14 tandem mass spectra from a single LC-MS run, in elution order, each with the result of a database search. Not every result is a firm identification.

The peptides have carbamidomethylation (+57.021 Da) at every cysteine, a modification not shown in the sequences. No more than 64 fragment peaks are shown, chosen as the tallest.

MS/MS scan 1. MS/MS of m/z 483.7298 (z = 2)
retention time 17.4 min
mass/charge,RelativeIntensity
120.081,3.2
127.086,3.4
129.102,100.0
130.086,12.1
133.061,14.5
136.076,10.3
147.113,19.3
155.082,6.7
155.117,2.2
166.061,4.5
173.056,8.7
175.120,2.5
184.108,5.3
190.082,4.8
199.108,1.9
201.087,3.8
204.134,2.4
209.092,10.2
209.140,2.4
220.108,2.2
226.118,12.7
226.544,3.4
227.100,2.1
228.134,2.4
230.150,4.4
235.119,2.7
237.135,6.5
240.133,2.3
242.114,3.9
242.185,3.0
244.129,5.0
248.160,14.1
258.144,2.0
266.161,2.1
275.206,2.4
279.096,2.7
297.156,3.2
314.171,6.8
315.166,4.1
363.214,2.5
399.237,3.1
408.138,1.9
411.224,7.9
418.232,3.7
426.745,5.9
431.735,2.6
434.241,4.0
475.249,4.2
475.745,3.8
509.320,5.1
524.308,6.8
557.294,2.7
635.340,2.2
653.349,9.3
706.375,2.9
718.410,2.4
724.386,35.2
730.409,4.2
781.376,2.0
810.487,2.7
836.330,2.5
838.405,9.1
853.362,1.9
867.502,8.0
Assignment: IKYDEQGN
Match confidence: low
Other possibilities: nothing close
Matched peaks: y1 at 133.061, immonium Y at 136.076, y2-NH3 at 173.056, y2 at 190.082, b2 at 242.185, y7-NH3 at 836.330, y7 at 853.362

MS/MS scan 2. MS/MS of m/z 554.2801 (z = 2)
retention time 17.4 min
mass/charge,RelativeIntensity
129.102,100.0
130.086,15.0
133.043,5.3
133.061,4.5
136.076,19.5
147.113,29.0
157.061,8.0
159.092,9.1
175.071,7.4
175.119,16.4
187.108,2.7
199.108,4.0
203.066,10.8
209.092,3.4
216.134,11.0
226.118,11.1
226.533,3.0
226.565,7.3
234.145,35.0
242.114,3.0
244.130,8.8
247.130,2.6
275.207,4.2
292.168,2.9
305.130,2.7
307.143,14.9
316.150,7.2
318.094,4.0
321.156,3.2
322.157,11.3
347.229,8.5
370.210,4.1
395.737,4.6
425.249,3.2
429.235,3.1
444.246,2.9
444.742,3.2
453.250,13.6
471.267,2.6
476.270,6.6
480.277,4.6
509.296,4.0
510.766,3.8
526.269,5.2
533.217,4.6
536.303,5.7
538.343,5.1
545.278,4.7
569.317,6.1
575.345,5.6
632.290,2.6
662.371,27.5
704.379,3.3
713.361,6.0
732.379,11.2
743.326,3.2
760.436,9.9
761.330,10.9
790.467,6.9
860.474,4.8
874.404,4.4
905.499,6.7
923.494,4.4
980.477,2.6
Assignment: SDDKSVEISK
Match confidence: high
Other possibilities: nothing close
Elemental formula: C45H78N12O20 | Error: +0.1 ppm | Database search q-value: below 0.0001 | From protein: 2-oxoacid:ferredoxin oxidoreductase, beta subunit (Ferpe_1200, H9UCP5)
Matched peaks: y1-H2O at 129.102, y2 at 234.145, y1 at 147.113, y6 at 662.371, y1-NH3 at 130.086, y8^2 at 453.250, y2-H2O at 216.134, b7 at 761.330, b2 at 203.066, internal-DK at 244.130, y3 at 347.229, a2 at 175.071, internal-SVE at 316.150, y7 at 790.467, y8 at 905.499, y4 at 476.270, y5 at 575.345, precursor-H2O^2 at 545.278, y7^2 at 395.737, b5 at 533.217, b3 at 318.094, y9^2 at 510.766, b7-H2O at 743.326, internal-SVEI at 429.235, y8-H2O^2 at 444.246, internal-SV at 187.108, b6 at 632.290

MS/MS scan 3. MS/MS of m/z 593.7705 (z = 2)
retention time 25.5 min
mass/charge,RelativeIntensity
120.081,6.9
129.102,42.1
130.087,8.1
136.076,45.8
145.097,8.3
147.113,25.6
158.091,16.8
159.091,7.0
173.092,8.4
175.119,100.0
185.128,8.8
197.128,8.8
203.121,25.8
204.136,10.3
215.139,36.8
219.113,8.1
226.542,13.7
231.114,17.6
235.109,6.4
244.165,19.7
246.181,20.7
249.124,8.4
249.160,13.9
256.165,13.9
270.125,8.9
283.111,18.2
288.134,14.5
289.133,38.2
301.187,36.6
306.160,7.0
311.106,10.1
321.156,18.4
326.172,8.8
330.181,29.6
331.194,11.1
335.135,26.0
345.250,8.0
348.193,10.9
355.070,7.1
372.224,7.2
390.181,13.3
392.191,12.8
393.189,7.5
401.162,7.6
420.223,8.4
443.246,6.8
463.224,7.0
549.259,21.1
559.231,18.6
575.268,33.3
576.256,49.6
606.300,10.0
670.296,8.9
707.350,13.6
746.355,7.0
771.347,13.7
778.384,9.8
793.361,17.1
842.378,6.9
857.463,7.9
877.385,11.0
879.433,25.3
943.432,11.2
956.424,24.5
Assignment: MVYGAACTGTR
Match confidence: very low
Other possibilities: nothing close
Matched peaks: y1 at 175.119, y5-H2O at 576.256, immonium Y at 136.076, b6-H2O at 575.268, a2 at 203.121, y9 at 956.424, b2 at 231.114, y8 at 793.361, y1-NH3 at 158.091

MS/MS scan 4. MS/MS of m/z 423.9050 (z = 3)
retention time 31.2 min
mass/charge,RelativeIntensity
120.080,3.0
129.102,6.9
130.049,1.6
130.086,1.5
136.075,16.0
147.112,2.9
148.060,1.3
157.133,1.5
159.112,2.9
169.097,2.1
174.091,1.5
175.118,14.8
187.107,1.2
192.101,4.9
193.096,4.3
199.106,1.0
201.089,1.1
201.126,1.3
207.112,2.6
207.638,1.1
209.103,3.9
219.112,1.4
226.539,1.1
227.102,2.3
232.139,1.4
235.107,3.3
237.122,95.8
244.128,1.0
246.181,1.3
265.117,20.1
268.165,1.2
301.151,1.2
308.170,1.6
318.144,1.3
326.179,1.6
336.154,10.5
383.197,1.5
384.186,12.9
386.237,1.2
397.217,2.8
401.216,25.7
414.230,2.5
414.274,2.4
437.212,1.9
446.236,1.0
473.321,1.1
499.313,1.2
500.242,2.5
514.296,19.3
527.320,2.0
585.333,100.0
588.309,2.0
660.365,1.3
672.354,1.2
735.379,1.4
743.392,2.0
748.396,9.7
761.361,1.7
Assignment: KGDLIAEEPAVK
Match confidence: fairly high
Other possibilities: nothing close
Elemental formula: C56H96N14O19 | Error: -3.5 ppm | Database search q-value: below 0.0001 | From protein: Transcription termination/antitermination protein NusG (nusG, H9UCM8)
Matched peaks: y1-H2O at 129.102, y3^2 at 159.112, y1 at 147.112, b4 at 414.230, y4 at 414.274, b2-NH3 at 169.097, b5 at 527.320, y7 at 743.392, y1-NH3 at 130.086, y2 at 246.181, b3 at 301.151, y6 at 672.354, a4 at 386.237, y4^2 at 207.638, b4-NH3^2 at 199.106

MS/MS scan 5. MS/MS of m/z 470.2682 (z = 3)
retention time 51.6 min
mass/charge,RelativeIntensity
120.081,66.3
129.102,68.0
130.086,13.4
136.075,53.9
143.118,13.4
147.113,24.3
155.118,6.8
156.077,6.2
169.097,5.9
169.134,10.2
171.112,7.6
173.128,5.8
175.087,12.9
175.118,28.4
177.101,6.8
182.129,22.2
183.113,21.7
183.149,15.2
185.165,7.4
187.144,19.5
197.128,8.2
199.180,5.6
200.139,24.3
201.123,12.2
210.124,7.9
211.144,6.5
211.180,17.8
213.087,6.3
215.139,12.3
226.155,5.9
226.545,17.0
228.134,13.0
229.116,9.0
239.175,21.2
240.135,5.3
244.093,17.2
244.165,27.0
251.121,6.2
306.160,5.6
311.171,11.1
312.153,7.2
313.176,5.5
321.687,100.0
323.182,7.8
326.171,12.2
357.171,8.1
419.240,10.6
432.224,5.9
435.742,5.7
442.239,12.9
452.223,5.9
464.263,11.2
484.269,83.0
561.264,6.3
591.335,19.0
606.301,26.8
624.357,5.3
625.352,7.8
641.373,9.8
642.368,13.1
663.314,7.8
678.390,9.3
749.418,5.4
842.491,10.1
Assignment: QVTIPIDPDRVR
Match confidence: fairly high
Other possibilities: nothing close
Elemental formula: C61H105N19O19 | Error: -0.5 ppm | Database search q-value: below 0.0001 | From protein: GLUG motif-containing protein (Ferpe_1998, H9UEV3)
Matched peaks: y5^2 at 321.687, y8^2 at 484.269, y1 at 175.118, a2 at 200.139, y10^2 at 591.335, y5 at 642.368, b2 at 228.134, internal-PID at 326.171, precursor-H2O^3 at 464.263, b3-H2O at 311.171, b2-H2O at 210.124, b3-NH3 at 312.153, y7^2 at 435.742, y5-NH3^2 at 313.176, b7-H2O at 749.418, y5-H2O at 624.357

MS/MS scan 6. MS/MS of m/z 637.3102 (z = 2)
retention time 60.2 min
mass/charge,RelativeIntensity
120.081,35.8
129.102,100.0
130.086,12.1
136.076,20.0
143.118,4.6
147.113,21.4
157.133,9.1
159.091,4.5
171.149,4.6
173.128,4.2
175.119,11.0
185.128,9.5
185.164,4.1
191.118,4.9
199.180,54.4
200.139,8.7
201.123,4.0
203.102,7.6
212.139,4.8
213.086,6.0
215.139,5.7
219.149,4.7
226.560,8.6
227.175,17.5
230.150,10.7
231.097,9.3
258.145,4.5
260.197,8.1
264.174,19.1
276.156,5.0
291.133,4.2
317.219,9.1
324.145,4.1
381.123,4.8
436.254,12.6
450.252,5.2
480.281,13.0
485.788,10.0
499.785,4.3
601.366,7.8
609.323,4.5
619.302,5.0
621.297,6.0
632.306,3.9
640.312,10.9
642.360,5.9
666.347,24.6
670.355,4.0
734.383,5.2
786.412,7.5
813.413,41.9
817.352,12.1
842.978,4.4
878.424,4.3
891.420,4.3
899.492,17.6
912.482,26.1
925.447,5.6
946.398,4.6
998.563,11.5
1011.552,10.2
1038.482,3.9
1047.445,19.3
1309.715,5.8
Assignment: LLDYCYEAVK
Match confidence: low
Other possibilities: nothing close
Matched peaks: y1-H2O at 129.102, a2 at 199.180, y1 at 147.113, immonium Y at 136.076, y8 at 1047.445, b2 at 227.175, y1-NH3 at 130.086, y3 at 317.219, y5 at 609.323

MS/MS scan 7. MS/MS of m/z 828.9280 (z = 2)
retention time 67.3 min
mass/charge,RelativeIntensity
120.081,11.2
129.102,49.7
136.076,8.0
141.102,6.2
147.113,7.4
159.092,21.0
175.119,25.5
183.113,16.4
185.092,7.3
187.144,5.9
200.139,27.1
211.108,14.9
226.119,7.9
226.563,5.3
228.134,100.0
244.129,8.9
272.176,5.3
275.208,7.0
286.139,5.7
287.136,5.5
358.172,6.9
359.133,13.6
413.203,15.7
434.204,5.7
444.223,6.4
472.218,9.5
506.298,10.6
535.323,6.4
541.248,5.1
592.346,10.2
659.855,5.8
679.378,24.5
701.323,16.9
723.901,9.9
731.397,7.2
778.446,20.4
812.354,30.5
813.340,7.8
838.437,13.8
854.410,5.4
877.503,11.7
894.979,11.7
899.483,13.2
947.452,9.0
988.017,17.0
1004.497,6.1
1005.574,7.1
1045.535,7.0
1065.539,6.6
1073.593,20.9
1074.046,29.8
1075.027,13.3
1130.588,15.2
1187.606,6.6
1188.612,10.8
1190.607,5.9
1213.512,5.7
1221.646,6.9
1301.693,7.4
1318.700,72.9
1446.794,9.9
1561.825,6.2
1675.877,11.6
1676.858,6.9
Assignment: GNPSLDPVIEEPYVK
Match confidence: fairly high
Other possibilities: nothing close
Elemental formula: C75H117N17O25 | Error: +0.5 ppm | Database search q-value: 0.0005 | From protein: PpiC domain-containing protein (Ferpe_1476, H9UDF2)
Matched peaks: y1-H2O at 129.102, y9 at 1073.593, y10 at 1188.612, y4 at 506.298, immonium Y at 136.076, y11 at 1301.693, y1 at 147.113, b10-H2O at 1004.497

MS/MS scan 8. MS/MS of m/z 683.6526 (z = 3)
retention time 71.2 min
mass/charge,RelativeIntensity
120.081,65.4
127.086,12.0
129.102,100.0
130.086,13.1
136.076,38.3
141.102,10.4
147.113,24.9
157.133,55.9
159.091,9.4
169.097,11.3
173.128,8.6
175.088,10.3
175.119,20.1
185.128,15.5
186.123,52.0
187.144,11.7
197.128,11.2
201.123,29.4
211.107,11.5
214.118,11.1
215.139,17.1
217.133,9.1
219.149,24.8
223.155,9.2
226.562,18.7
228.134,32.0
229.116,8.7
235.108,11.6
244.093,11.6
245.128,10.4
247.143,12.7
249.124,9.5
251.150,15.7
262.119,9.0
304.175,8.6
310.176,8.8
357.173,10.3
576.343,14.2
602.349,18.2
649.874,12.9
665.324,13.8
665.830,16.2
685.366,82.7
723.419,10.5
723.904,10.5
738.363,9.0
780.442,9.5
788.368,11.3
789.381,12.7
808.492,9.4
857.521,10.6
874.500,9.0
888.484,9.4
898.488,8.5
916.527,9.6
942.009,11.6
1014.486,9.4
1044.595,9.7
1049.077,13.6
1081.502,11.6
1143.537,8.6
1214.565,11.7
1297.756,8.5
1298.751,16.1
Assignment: not identified

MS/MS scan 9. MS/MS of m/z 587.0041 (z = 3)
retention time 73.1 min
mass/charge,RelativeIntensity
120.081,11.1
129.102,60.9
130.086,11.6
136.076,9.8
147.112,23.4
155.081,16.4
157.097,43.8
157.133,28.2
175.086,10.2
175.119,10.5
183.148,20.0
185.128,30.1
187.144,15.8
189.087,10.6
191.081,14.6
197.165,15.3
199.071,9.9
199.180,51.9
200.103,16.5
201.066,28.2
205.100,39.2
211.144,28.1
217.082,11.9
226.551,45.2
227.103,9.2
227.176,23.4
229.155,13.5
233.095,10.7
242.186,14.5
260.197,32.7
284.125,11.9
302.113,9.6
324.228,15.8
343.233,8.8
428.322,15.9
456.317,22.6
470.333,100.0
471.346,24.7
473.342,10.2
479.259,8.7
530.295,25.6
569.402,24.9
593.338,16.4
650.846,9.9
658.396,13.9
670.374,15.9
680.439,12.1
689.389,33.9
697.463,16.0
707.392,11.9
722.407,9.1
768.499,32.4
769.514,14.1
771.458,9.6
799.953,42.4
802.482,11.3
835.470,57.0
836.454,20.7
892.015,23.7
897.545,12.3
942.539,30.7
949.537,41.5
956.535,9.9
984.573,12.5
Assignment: KITIW[Dioxidation]TSEAQVPILK
Match confidence: fairly high
Other possibilities: nothing close
Elemental formula: C81H135N19O24 | Error: -1.3 ppm | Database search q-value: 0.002 | From protein: Maltose-binding periplasmic protein (Ferpe_0984, H9UC51)
Matched peaks: y4 at 470.333, y1-H2O at 129.102, y2 at 260.197, y7 at 768.499, y5 at 569.402, y1 at 147.112, b4 at 456.317, y6 at 697.463, a4 at 428.322, internal-PIL at 324.228, y3^2 at 187.144, b2 at 242.186, y9 at 984.573, y8 at 897.545, y6-NH3 at 680.439, y1-NH3 at 130.086, b3 at 343.233

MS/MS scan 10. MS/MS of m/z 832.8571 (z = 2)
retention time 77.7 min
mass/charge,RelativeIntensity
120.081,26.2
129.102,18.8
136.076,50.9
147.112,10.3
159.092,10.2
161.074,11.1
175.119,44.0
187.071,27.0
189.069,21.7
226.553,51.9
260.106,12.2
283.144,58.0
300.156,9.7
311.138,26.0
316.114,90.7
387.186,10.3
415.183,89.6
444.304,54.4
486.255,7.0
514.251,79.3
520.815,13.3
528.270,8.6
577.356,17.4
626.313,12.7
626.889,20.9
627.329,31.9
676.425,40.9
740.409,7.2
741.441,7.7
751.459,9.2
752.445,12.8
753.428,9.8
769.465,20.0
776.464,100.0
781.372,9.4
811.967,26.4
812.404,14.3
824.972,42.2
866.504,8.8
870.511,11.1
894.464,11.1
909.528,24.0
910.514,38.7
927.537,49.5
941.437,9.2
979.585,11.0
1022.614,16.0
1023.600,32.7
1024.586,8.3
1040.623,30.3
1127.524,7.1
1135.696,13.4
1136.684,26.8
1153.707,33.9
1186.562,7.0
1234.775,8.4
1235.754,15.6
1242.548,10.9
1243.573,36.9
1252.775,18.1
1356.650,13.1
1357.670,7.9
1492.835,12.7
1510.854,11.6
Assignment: GMAYDWEWGSTAYK
Match confidence: fairly high
Other possibilities: nothing close
Elemental formula: C77H101N17O23S | Error: +1.2 ppm | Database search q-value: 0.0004 | From protein: Polyamine aminopropyltransferase (speE, H9UE58)
Matched peaks: immonium Y at 136.076, b2 at 189.069, y1-H2O at 129.102, y7 at 812.404, y6 at 626.313, b3 at 260.106, a2 at 161.074, y10 at 1242.548, y1 at 147.112, immonium W at 159.092, y8 at 941.437, y9 at 1127.524

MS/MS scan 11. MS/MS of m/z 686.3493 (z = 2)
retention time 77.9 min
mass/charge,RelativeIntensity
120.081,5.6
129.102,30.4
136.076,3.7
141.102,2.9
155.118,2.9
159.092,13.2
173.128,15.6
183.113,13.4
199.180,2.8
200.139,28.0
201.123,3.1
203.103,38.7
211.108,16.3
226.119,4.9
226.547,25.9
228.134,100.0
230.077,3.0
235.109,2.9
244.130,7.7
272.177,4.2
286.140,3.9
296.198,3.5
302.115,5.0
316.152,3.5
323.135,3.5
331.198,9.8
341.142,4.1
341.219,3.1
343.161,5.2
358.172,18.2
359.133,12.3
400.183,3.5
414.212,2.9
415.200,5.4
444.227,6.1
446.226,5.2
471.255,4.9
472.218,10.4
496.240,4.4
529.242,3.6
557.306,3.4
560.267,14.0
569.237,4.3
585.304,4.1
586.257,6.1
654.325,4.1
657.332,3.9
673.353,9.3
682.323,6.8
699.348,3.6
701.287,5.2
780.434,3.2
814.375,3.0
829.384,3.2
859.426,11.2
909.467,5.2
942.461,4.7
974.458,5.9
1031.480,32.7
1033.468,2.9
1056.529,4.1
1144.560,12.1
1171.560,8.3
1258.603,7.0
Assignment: INIGDWINDKPS
Match confidence: high
Other possibilities: nothing close
Elemental formula: C61H94N16O20 | Error: +0.7 ppm | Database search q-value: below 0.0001 | From protein: ABC-type dipeptide transport system, periplasmic component (Ferpe_0409, H9UAK6)
Matched peaks: b2 at 228.134, y2 at 203.103, y9 at 1031.480, a2 at 200.139, internal-NDK at 358.172, b2-NH3 at 211.108, y5 at 560.267, immonium W at 159.092, internal-GDW at 359.133, y10 at 1144.560, y7 at 859.426, internal-IGDW at 472.218, y3 at 331.198, y6 at 673.353, internal-DK at 244.130, y11 at 1258.603, b6-NH3 at 682.323, y8 at 974.458, internal-DWI at 415.200, y4 at 446.226, internal-IND at 343.161, internal-DW at 302.115, internal-INDK at 471.255, b5-NH3 at 496.240, b10^2 at 585.304, internal-IGD at 286.140, internal-DWIN at 529.242, b6 at 699.348, internal-NIGD at 400.183, b3 at 341.219, internal-ND at 230.077, internal-WIN at 414.212

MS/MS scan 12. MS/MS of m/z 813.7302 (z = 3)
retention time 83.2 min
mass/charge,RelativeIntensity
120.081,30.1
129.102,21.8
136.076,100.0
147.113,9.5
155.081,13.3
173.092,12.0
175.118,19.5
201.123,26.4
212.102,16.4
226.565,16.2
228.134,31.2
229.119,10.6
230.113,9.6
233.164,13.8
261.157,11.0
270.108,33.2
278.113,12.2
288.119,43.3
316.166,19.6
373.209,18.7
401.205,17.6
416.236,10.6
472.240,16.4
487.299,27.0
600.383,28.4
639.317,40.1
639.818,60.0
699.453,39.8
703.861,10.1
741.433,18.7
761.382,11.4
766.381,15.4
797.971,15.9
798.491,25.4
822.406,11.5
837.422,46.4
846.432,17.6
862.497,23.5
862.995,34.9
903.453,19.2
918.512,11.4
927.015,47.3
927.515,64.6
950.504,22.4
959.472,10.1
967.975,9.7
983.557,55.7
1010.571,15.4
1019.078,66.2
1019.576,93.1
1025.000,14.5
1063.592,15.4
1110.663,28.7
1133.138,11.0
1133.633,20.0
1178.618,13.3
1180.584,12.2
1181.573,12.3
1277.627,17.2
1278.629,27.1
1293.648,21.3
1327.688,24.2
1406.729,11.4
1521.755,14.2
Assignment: GGLYNENGLDIDDLIAYRDANK
Match confidence: high
Other possibilities: nothing close
Elemental formula: C105H163N29O38 | Error: -1.1 ppm | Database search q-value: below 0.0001 | From protein: Glutamate dehydrogenase (Ferpe_1357, H9UD41)
Matched peaks: immonium Y at 136.076, y7 at 837.422, b3 at 228.134, y8 at 950.504, y1-H2O at 129.102, y11 at 1293.648, y16^2 at 903.453, y15^2 at 846.432, y9 at 1063.592, y6 at 766.381, y18^2 at 1025.000, y13 at 1521.755, y10 at 1178.618, y13^2 at 761.382, y12 at 1406.729, y2 at 261.157, y17-NH3^2 at 959.472, y12^2 at 703.861, y17^2 at 967.975, y1 at 147.113

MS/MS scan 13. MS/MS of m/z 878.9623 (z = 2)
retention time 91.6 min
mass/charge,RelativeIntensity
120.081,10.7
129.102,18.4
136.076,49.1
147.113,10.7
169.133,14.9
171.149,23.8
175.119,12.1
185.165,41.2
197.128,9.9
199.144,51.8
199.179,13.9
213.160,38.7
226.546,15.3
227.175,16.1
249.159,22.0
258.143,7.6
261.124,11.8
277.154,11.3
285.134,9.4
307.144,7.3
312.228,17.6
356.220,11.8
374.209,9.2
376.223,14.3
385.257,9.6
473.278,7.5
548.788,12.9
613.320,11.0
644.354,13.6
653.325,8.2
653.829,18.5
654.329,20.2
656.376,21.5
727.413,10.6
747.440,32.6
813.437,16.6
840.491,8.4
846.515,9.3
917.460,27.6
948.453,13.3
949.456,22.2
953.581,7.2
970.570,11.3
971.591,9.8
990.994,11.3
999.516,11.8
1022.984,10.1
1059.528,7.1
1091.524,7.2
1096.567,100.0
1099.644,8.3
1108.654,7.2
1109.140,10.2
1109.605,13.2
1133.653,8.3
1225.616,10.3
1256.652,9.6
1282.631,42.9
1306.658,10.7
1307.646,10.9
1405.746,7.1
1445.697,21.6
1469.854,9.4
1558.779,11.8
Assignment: VVLYGEPWGGWGAPIR
Match confidence: high
Other possibilities: nothing close
Elemental formula: C85H121N21O20 | Error: +0.2 ppm | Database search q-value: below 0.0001 | From protein: pullulanase (Ferpe_1793, H9UEA3)
Matched peaks: y10 at 1096.567, b2 at 199.144, immonium Y at 136.076, y12 at 1282.631, a2 at 171.149, y13 at 1445.697, b3 at 312.228, y8 at 813.437, internal-VLY at 376.223, y10^2 at 548.788, y1 at 175.119, y9 at 999.516, y14 at 1558.779, y11 at 1225.616, y3 at 385.257

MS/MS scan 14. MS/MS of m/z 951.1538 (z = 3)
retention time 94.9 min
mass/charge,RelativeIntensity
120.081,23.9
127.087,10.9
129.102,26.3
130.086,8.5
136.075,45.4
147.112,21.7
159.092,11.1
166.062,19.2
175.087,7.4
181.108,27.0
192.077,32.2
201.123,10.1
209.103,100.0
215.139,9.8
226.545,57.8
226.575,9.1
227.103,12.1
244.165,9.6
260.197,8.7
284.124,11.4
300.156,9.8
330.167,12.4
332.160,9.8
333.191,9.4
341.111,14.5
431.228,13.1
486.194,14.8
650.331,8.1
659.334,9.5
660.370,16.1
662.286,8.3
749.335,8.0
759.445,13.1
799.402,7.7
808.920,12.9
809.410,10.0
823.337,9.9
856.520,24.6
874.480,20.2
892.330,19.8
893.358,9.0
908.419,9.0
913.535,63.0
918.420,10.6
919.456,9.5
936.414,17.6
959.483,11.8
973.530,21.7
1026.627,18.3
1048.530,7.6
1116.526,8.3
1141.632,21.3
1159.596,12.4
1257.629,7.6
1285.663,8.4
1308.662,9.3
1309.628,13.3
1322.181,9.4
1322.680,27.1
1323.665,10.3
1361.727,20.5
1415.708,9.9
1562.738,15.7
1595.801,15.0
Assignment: AHPSFVIDLFEPNKQYINYELWK
Match confidence: low
Other possibilities: nothing close
Matched peaks: b2 at 209.103, immonium Y at 136.075, y21^2+i at 1322.680, a2 at 181.108, y1-H2O at 129.102, immonium F at 120.081, y1 at 147.112, b14 at 1595.801, internal-PSFV at 431.228, immonium W at 159.092, internal-PSF at 332.160, internal-PSFVID at 659.334, y2 at 333.191, y21^2 at 1322.181, y1-NH3 at 130.086, b18-H2O^2 at 1048.530

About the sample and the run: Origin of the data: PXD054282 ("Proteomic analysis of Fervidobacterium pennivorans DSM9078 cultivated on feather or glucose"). Sample origin: Fervidobacterium pennivorans DSM 9078. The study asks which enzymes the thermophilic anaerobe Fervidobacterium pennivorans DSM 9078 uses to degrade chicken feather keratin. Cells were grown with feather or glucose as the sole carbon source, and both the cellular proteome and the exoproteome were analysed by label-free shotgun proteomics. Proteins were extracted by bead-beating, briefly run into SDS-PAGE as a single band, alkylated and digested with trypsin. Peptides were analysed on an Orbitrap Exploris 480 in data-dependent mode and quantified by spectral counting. Digestion protease: trypsin. Instrument | Orbitrap Exploris 480.